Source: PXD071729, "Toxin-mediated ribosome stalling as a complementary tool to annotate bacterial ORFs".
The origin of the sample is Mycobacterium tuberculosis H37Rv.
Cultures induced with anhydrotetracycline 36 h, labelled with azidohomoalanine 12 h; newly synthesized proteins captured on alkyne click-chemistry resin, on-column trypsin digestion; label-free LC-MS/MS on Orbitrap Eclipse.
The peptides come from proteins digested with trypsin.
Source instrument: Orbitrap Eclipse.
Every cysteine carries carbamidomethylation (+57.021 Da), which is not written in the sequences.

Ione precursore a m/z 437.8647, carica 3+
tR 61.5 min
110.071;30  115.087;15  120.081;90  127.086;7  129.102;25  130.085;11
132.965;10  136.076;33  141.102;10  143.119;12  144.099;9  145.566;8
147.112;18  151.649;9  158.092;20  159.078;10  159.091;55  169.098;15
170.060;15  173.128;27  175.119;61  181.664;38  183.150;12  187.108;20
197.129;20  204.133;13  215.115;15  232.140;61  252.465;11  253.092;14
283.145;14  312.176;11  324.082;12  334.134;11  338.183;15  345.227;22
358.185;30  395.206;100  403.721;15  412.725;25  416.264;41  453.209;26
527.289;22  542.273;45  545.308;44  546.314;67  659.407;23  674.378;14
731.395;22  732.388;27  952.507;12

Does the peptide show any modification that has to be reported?
Modifications to report: none.

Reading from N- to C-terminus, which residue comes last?
R (arginine).

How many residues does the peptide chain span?
Number of residues: 11.

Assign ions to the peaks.
175.12 is y(1)+ +R; 232.14 is y(2)+ +G; 395.21 is y(3)+ +Y; 542.27 is y(4)+ +F; 338.18 is b(3)+ +SLH; 453.21 is b(4)+ +D; 158.09 is y(1)-NH3+; 215.12 is y(2)-NH3+; 173.13 is a(2)+; 253.09 is internal-HD; 110.07 is imm(H); 120.08 is imm(F); 136.08 is imm(Y)

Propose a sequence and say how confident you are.
SLHDMGEFYGR - 0.99

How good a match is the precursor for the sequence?
We calculate m/z 437.8644, so the error is +0.7 ppm.

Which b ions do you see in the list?
b3 and b4.